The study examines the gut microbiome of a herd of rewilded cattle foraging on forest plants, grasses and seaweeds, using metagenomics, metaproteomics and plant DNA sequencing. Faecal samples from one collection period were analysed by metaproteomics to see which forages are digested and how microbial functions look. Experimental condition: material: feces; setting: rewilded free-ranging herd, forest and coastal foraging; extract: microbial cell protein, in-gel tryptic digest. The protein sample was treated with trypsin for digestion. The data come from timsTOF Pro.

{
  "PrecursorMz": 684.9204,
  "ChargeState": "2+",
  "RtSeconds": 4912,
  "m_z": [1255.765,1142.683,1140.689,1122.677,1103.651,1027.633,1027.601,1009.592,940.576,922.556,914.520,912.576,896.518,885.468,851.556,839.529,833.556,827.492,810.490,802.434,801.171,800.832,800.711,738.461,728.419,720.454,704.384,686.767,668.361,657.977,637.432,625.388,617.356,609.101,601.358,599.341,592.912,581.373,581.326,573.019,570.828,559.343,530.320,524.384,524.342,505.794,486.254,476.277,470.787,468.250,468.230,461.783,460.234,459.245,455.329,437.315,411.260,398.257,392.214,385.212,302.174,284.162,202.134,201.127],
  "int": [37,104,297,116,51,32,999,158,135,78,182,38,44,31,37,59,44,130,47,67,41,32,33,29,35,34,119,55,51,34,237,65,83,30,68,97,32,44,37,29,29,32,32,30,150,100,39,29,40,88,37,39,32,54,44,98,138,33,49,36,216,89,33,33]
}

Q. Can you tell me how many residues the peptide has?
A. It contains 13 residues.

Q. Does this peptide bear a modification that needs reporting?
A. The answer is no.

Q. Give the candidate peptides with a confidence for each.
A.
1) TVTTTISPLLLIP - 0.99

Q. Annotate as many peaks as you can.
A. b10 (1027.601), b11 (1140.689), b3 (302.174), b9 (914.520), b10-H2O (1009.592), int(ISPL) (411.260), b7 (704.384), b11-H2O (1122.677), y4-H2O (437.315), b6-H2O (599.341), b3-H2O (284.162), b6 (617.356), b9-H2O (896.518), y4 (455.329), b5-H2O (486.254), b4-H2O (385.212), b2 (201.127)

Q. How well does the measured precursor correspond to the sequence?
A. The theoretical m/z is 684.9211, which gives an error of -1.0 ppm.

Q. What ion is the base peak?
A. You are looking at b10 at m/z 1027.601, which corresponds to the first 10 residues (TVTTTISPLL), charge 1+.